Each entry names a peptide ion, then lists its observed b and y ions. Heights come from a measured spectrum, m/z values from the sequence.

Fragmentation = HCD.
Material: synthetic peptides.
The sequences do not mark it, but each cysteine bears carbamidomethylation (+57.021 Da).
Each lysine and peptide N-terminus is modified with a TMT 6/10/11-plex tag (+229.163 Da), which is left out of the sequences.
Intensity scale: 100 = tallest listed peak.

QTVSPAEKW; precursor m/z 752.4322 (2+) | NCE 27
1. 358.2288/75 "b1"
2. 459.2765/50 "b2"
3. 558.3448/79 "b3"
4. 562.3550/46 "y2"
5. 645.3769/85 "b4"
6. 650.3873/87 "b8²⁺"
7. 691.3976/16 "y3"
8. 742.4297/6 "b5"
9. 762.4348/8 "y4"
10. 813.4668/15 "b6"
11. 859.4875/100 "y5"
12. 942.5094/36 "b7"
13. 946.5195/99 "y6"
14. 1045.5880/35 "y7"
15. 1146.6356/71 "y8"

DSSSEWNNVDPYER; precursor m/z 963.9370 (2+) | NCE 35
1. 175.1190/16 "y1"
2. 304.1616/2 "y2"
3. 345.1971/10 "b1"
4. 432.2292/4 "b2"
5. 519.2612/4 "b3"
6. 564.2776/100 "y4"
7. 606.2932/4 "b4"
8. 679.3046/1 "y5"
9. 735.3358/12 "b5"
10. 921.4152/4 "b6"
11. 1006.4589/1 "y8"
12. 1035.4581/3 "b7"
13. 1149.5010/3 "b8"
14. 1192.5382/1 "y9"
15. 1248.5695/1 "b9"
16. 1363.5963/8 "b10"

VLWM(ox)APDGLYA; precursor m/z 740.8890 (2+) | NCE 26
1. 253.1183/43 "y2"
2. 329.2386/5 "b1"
3. 442.3227/9 "b2"
4. 628.4020/9 "b3"
5. 635.3035/14 "y6"
6. 706.3406/4 "y7"
7. 775.4374/31 "b4"
8. 846.4745/100 "b5"
9. 1058.5542/10 "b7"
10. 1115.5757/65 "b8"
11. 1228.6598/91 "b9"

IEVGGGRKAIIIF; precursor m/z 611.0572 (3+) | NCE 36
1. 166.0863/52 "y1"
2. 279.1703/48 "y2"
3. 343.2543/59 "b1"
4. 449.7690/21 "b7²⁺"
5. 472.2969/72 "b2"
6. 571.3653/31 "b3"
7. 628.3867/28 "b4"
8. 630.9031/24 "y10²⁺"
9. 663.9165/21 "b9²⁺"
10. 680.4373/90 "y11²⁺"
11. 720.4586/69 "b10²⁺"
12. 742.4297/10 "b6"
13. 744.9586/90 "y12²⁺"
14. 777.0006/100 "b11²⁺"
15. 833.5426/24 "b12²⁺"
16. 1203.7775/7 "y9"

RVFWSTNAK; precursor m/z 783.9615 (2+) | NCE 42
1. 376.2757/96 "y1"
2. 386.2713/100 "b1"
3. 447.3128/43 "y2"
4. 485.3397/18 "b2"
5. 561.3558/36 "y3"
6. 632.4081/15 "b3"
7. 662.4034/30 "y4"
8. 749.4355/45 "y5"
9. 818.4875/8 "b4"
10. 935.5148/22 "y6"
11. 1006.5671/7 "b6"
12. 1082.5833/20 "y7"
13. 1120.6101/17 "b7"
14. 1181.6516/15 "y8"
15. 1191.6472/10 "b8"

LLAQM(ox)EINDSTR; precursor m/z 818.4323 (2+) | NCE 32
1. 175.1190/28 "y1"
2. 276.1666/6 "y2"
3. 343.2543/82 "b1"
4. 363.1987/100 "y3"
5. 456.3383/61 "b2"
6. 478.2256/6 "y4"
7. 527.3754/43 "b3"
8. 592.2686/9 "y5"
9. 655.4340/36 "b4"
10. 705.3526/26 "y6"
11. 802.4694/6 "b5"
12. 834.3952/15 "y7"
13. 931.5120/14 "b6"
14. 1044.5961/7 "b7"
15. 1109.4891/6 "y9"
16. 1158.6390/2 "b8"
17. 1180.5262/12 "y10"
18. 1273.6660/12 "b9"
19. 1293.6104/13 "y11"
20. 1360.6980/2 "b10"
21. 1461.7456/2 "b11"

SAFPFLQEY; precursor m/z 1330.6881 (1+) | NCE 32
1. 182.0812/3 "y1"
2. 317.2022/12 "b1"
3. 388.2393/49 "b2"
4. 439.1823/2 "y3"
5. 535.3077/100 "b3"
6. 552.2664/1 "y4"
7. 632.3605/9 "b4"
8. 779.4290/40 "b5"
9. 796.3876/11 "y6"
10. 892.5130/23 "b6"
11. 943.4560/3 "y7"
12. 1020.5716/15 "b7"
13. 1149.6141/10 "b8"

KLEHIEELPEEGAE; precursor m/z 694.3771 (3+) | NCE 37
1. 148.0604/43 "y1"
2. 219.0975/13 "y2"
3. 276.1190/3 "y3"
4. 294.2177/1 "b1²⁺"
5. 350.7597/1 "b2²⁺"
6. 405.1616/2 "y4"
7. 415.2810/20 "b3²⁺"
8. 483.8105/77 "b4²⁺"
9. 540.3525/29 "b5²⁺"
10. 587.4281/4 "b1"
11. 604.8738/54 "b6²⁺"
12. 631.2570/3 "y6"
13. 669.3951/100 "b7²⁺"
14. 700.5121/2 "b2"
15. 725.9371/27 "b8²⁺"
16. 774.4635/1 "b9²⁺"
17. 829.5547/6 "b3"
18. 838.9848/2 "b10²⁺"
19. 966.6136/4 "b4"
20. 1079.6978/1 "b5"
21. 1337.7830/2 "b7"